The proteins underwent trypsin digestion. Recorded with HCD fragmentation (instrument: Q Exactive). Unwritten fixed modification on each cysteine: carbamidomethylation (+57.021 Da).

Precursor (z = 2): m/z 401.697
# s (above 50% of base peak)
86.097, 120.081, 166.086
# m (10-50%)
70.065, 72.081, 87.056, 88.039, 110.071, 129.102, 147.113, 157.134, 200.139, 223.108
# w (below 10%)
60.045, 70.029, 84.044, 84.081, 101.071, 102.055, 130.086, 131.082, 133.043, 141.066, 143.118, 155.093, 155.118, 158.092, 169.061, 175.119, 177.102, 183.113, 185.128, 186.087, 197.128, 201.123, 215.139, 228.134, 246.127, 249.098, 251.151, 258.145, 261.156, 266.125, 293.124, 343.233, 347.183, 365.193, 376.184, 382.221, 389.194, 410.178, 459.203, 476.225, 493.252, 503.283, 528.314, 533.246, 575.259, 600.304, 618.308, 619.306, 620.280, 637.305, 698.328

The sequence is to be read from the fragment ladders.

A precursor at m/z 401.697 with charge 2+ means a neutral mass of 801.379 Da.

Beginning at water plus a proton (19.018), read the y ions from the C-terminus:
y1 166.086: +147.068 = F
y2 223.108: +57.022 = G
y? 575.259: +352.151 = an unresolved gap
Last y ion to MH+: 227.13 = perhaps A + R, or L/I + N, or Q + V (order unknown)

Series: b; read from: N-terminus; start: a proton (1.007):
b2 228.134: +227.127 = perhaps A + R, or L/I + N, or Q + V (order unknown)
b3 365.193: +137.059 = H
b4 493.252: +128.059 = Q
b6 637.305: +144.053 = perhaps G + S (order unknown)
Step from the final b ion to the whole peptide (MH+ - H2O): 147.07 = F

Across the two ladders, b 493.252 to the complement of y 223.108: 87.03 = S

Partial sequence: <gap 227.127>HQSGF.

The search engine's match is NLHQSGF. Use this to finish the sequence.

- NL: calculated 227.127, observed 227.127
Its calculated mass is 801.377 Da, and the precursor gives 801.379.

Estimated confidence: 90%
Ion assignments: 166.086 is y1 +F; 223.108 is y2 +G; 575.259 is y5 +HQS; 228.134 is b2 +NL; 365.193 is b3 +H; 493.252 is b4 +Q; 637.305 is b6 +SG; 347.183 is b3-H2O; 476.225 is b4-NH3; 620.280 is b6-NH3; 87.056 is a1; 200.139 is a2; 251.151 is internal-LH; 266.125 is internal-HQ; 410.178 is internal-HQSG; 60.045 is immonium S; 84.044 is immonium Q-NH3; 86.097 is immonium L/I; 101.071 is immonium Q; 110.071 is immonium H; 120.081 is immonium F